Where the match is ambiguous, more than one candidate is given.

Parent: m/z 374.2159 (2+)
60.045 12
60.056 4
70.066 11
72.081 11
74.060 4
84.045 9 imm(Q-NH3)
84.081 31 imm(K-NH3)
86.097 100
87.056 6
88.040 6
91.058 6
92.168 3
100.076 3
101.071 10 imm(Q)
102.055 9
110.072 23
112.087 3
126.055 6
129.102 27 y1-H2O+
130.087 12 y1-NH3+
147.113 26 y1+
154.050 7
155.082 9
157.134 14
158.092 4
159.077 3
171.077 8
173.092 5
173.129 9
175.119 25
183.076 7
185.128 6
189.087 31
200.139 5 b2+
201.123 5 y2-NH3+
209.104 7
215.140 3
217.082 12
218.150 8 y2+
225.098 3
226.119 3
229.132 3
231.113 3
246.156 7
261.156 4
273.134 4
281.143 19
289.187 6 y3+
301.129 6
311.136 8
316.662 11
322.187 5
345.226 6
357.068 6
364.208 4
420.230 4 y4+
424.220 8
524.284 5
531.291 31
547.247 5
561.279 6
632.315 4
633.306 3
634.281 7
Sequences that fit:
1) KAQMAAK, probability 90%
Mods: none
Elemental formula: C31H58N10O9S
Monoisotopic mass: 746.4109 Da
Precursor error: +8.5 ppm
Explained intensity: 21%
Bonds covered: 5 of 6
Protein match: Wee1-like protein kinase (Wee1, P47810)
Residues: 599-605
Species: Mus musculus
Order not fixed by the main ion series: K1-A2

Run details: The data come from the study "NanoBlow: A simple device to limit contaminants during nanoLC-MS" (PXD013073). Sample from Mus musculus. The sample: material: brain tryptic digest; dose: 100 ng peptide injected. The peptides come from proteins digested with trypsin. Acquisition details: instrument Q Exactive, fragmentation HCD.